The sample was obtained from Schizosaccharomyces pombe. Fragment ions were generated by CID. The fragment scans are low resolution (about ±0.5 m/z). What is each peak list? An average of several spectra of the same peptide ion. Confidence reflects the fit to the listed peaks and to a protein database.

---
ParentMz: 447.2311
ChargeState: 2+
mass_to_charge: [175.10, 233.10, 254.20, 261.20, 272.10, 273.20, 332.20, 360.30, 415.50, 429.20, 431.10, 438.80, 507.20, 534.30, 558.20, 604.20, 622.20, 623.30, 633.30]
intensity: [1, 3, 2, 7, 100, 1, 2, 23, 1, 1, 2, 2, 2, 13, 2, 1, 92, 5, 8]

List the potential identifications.
1) M[Oxidation]LVFDPR [99%]

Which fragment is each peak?
175.10  y1
272.10  y2
534.30  y4
633.30  y5
261.20  b2
360.30  b3
507.20  b4
622.20  b5
233.10  a2
623.30  b5 13C